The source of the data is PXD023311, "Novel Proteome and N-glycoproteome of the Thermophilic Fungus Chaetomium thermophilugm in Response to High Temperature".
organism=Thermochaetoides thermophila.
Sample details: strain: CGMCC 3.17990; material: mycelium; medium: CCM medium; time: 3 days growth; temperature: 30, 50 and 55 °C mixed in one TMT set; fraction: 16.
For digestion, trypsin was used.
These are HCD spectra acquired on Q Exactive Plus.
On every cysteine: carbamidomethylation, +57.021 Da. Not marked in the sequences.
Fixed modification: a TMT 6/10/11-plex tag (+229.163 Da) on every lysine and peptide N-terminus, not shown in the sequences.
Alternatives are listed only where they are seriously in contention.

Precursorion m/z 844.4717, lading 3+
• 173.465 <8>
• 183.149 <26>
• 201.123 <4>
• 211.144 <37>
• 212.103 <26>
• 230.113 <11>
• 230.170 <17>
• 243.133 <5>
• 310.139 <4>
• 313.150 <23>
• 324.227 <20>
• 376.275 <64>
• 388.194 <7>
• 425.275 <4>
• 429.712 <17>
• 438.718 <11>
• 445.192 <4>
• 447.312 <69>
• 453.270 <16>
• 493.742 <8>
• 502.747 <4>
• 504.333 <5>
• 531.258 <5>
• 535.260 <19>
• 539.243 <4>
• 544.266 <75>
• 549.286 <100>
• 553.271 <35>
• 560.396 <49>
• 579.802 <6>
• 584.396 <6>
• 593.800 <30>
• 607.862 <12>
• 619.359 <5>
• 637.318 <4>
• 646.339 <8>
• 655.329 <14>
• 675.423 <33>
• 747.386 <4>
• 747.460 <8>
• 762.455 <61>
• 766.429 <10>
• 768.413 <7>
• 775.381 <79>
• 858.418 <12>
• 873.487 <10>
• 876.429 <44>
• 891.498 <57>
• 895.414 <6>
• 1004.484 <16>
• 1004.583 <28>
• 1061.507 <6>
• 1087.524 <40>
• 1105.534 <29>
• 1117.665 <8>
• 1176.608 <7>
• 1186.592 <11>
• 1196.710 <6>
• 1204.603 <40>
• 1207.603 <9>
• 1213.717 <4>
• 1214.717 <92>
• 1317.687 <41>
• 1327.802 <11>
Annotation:
* 376.28 = y1 +K
* 447.31 = y2 +A
* 560.40 = y3 +L
* 675.42 = y4 +D
* 762.46 = y5 +S
* 891.50 = y6 +E
* 1004.58 = y7 +L
* 1117.67 = y8 +L
* 1214.72 = y9 +P
* 607.86 = y9++
* 1327.80 = y10 +L
* 549.29 = b3 +FGD
* 646.34 = b4 +P
* 775.38 = b5 +E
* 876.43 = b6 +T
* 1004.48 = b7 +Q
* 1105.53 = b8 +T
* 1204.60 = b9 +V
* 1317.69 = b10 +L
* 873.49 = y6-H2O
* 1196.71 = y9-H2O
* 858.42 = b6-H2O
* 1087.52 = b8-H2O
* 1186.59 = b9-H2O
* 747.39 = a5
* 1176.61 = a9
* 183.15 = int LP-CO
* 201.12 = int TV
* 211.14 = int LP
* 212.10 = int TQ-H2O
* 230.11 = int TQ
* 243.13 = int LE
* 324.23 = int LPL
* 445.19 = int LESD
* 453.27 = int PLLE
* 655.33 = int PLLESD
* 230.17 = tag ion
Ranked matches:
* FGDPETQTVLPLLESDLAK - 99%
Modifications: only the fixed ones; Molecular formula: C109[13C]8H189N23[15N]2O36; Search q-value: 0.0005; Protein match: Putative bifunctional purine biosynthetic protein (CTHT_0070180, G0SHI9); Position in protein: 294-312; Organism: Chaetomium thermophilum; Precursor neutral mass: 2530.393 Da; Stretches of unproven order: F1-D3